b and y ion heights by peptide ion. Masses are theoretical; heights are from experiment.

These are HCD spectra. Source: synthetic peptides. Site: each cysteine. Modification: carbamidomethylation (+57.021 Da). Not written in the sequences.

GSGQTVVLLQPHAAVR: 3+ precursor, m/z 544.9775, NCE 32
mz[145.061]=11 [b2]
mz[175.119]=9 [y1]
mz[202.082]=2 [b3]
mz[274.187]=2 [y2]
mz[277.164]=6 [y5^2+]
mz[325.690]=21 [y6^2+]
mz[330.141]=8 [b4]
mz[345.224]=4 [y3]
mz[389.720]=4 [y7^2+]
mz[416.262]=7 [y4]
mz[431.188]=3 [b5]
mz[446.262]=17 [y8^2+]
mz[502.804]=30 [y9^2+]
mz[530.257]=3 [b6]
mz[552.338]=46 [y10^2+]
mz[601.872]=11 [y11^2+]
mz[629.325]=2 [b7]
mz[650.373]=100 [y6]
mz[652.396]=15 [y12^2+]
mz[742.409]=2 [b8]
mz[778.432]=26 [y7]
mz[891.516]=19 [y8]
mz[1004.600]=9 [y9]
mz[1103.668]=5 [y10]

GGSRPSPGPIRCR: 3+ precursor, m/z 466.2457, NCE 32
mz[115.050]=3 [b2]
mz[175.119]=12 [y1]
mz[202.082]=3 [b3]
mz[271.638]=3 [b6^2+]
mz[320.164]=2 [b7^2+]
mz[335.150]=5 [y2]
mz[348.675]=5 [b8^2+]
mz[351.197]=2 [y5^2+]
mz[358.183]=10 [b4]
mz[379.708]=2 [y6^2+]
mz[397.201]=4 [b9^2+]
mz[428.235]=17 [y7^2+]
mz[455.236]=4 [b5]
mz[471.751]=6 [y8^2+]
mz[520.277]=100 [y9^2+]
mz[531.794]=5 [b11^2+]
mz[542.268]=25 [b6]
mz[598.327]=2 [y10^2+]
mz[611.809]=5 [b12^2+]
mz[696.342]=24 [b8]
mz[758.409]=2 [y6]

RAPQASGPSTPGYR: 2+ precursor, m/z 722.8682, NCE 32
mz[175.119]=83 [y1]
mz[228.146]=38 [b2]
mz[453.257]=13 [b4]
mz[492.257]=45 [y4]
mz[524.294]=5 [b5]
mz[593.304]=8 [y5]
mz[609.299]=30 [y12^2+]
mz[611.326]=17 [b6]
mz[644.818]=6 [y13^2+]
mz[668.347]=23 [b7]
mz[777.389]=20 [y7]
mz[834.410]=22 [y8]
mz[852.432]=14 [b9]
mz[921.442]=25 [y9]
mz[953.480]=100 [b10]
mz[992.480]=26 [y10]
mz[1107.554]=22 [b12]
mz[1120.538]=8 [y11]
mz[1217.591]=86 [y12]
mz[1270.617]=36 [b13]
mz[1288.628]=64 [y13]

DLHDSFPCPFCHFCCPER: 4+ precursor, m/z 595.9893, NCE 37
mz[175.119]=100 [y1]
mz[229.118]=34 [b2]
mz[366.177]=36 [b3]
mz[401.214]=15 [y3]
mz[481.204]=34 [b4]
mz[568.236]=18 [b5]
mz[583.220]=26 [y8^2+]
mz[656.755]=34 [y9^2+]
mz[705.281]=77 [y10^2+]
mz[715.305]=45 [b6]
mz[721.276]=42 [y5]
mz[868.344]=76 [y6]
mz[1005.403]=36 [y7]
mz[1165.434]=18 [y8]

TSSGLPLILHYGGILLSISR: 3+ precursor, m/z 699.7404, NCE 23
mz[189.087]=19 [b2]
mz[262.151]=1 [y2]
mz[333.140]=3 [b4]
mz[375.235]=1 [y3]
mz[446.225]=15 [b5]
mz[462.267]=3 [y4]
mz[539.816]=1 [y10^2+]
mz[575.351]=3 [y5]
mz[608.346]=2 [y11^2+]
mz[656.361]=1 [b7]
mz[664.888]=3 [y12^2+]
mz[705.393]=2 [b14^2+]
mz[721.430]=2 [y13^2+]
mz[761.935]=1 [b15^2+]
mz[777.972]=1 [y14^2+]
mz[818.477]=1 [b16^2+]
mz[826.498]=100 [y15^2+]
mz[883.040]=4 [y16^2+]
mz[911.551]=12 [y17^2+]
mz[915.562]=2 [y9]
mz[955.067]=47 [y18^2+]
mz[998.583]=5 [y19^2+]
mz[1078.625]=2 [y10]
mz[1215.684]=1 [y11]

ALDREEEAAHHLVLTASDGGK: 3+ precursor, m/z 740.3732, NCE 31
mz[147.113]=28 [y1]
mz[204.134]=13 [y2]
mz[261.156]=58 [y3]
mz[376.183]=14 [y4]
mz[463.215]=22 [y5]
mz[534.252]=15 [y6]
mz[549.301]=54 [y11^2+]
mz[561.762]=37 [b10^2+]
mz[617.831]=17 [y12^2+]
mz[630.292]=88 [b11^2+]
mz[635.299]=29 [y7]
mz[686.834]=67 [b12^2+]
mz[688.868]=7 [y14^2+]
mz[714.342]=8 [b6]
mz[736.368]=44 [b13^2+]
mz[748.384]=42 [y8]
mz[792.910]=20 [b14^2+]
mz[843.384]=17 [b7]
mz[847.452]=75 [y9]
mz[914.421]=12 [b8]
mz[960.536]=71 [y10]
mz[979.982]=29 [b18^2+]
mz[985.458]=52 [b9]
mz[1037.003]=10 [b20^2+]
mz[1097.595]=19 [y11]
mz[1122.517]=100 [b10]

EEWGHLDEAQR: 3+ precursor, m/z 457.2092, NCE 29
mz[175.119]=24 [y1]
mz[259.092]=7 [b2]
mz[303.178]=12 [y2]
mz[374.215]=19 [y3]
mz[434.717]=36 [y7^2+]
mz[463.228]=100 [y8^2+]
mz[503.257]=18 [y4]
mz[556.268]=59 [y9^2+]
mz[618.284]=22 [y5]
mz[731.368]=27 [y6]

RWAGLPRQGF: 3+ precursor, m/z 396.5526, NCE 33
mz[166.086]=45 [y1]
mz[223.108]=5 [y2]
mz[302.664]=9 [y5^2+]
mz[414.225]=9 [b3]
mz[471.246]=100 [b4]
mz[507.267]=10 [y4]
mz[511.786]=4 [b9^2+]
mz[584.330]=7 [b5]
mz[604.320]=83 [y5]

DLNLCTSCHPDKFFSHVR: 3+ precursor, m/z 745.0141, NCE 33
mz[175.119]=47 [y1]
mz[229.118]=88 [b2]
mz[274.187]=8 [y2]
mz[343.161]=59 [b3]
mz[456.245]=12 [b4]
mz[460.759]=4 [y7^2+]
mz[498.278]=16 [y4]
mz[518.272]=2 [y8^2+]
mz[566.799]=16 [y9^2+]
mz[635.328]=18 [y10^2+]
mz[645.347]=19 [y5]
mz[715.343]=11 [y11^2+]
mz[717.324]=5 [b6]
mz[758.859]=24 [y12^2+]
mz[792.415]=19 [y6]
mz[809.383]=57 [y13^2+]
mz[889.398]=100 [y14^2+]
mz[920.510]=24 [y7]
mz[945.941]=43 [y15^2+]
mz[1002.962]=36 [y16^2+]
mz[1035.537]=8 [y8]
mz[1132.590]=70 [y9]
mz[1269.649]=5 [y10]

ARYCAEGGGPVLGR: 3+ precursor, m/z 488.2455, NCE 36
mz[175.119]=24 [y1]
mz[228.146]=12 [b2]
mz[232.140]=37 [y2]
mz[271.176]=46 [y5^2+]
mz[276.123]=3 [b4^2+]
mz[299.687]=4 [y6^2+]
mz[311.642]=3 [b5^2+]
mz[328.198]=14 [y7^2+]
mz[345.224]=100 [y3]
mz[376.163]=1 [b6^2+]
mz[391.209]=12 [b3]
mz[404.674]=1 [b7^2+]
mz[444.293]=74 [y4]
mz[541.346]=76 [y5]
mz[551.240]=41 [b4]
mz[598.367]=24 [y6]
mz[622.277]=40 [b5]
mz[655.389]=30 [y7]
mz[712.410]=87 [y8]
mz[751.319]=22 [b6]
mz[808.341]=9 [b7]
mz[841.453]=14 [y9]
mz[865.362]=9 [b8]
mz[912.490]=2 [y10]
mz[922.384]=23 [b9]
mz[1118.505]=1 [b11]

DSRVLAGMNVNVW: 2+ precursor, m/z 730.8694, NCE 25
mz[205.097]=66 [y1]
mz[304.166]=23 [y2]
mz[359.167]=4 [b3]
mz[415.713]=4 [b8^2+]
mz[418.208]=5 [y3]
mz[458.236]=6 [b4]
mz[472.735]=22 [b9^2+]
mz[522.269]=40 [b10^2+]
mz[571.320]=19 [b5]
mz[579.290]=38 [b11^2+]
mz[628.824]=100 [b12^2+]
mz[642.357]=23 [b6]
mz[699.378]=10 [b7]
mz[830.419]=22 [b8]
mz[944.462]=33 [b9]
mz[1043.530]=30 [b10]
mz[1157.573]=45 [b11]
mz[1256.642]=40 [b12]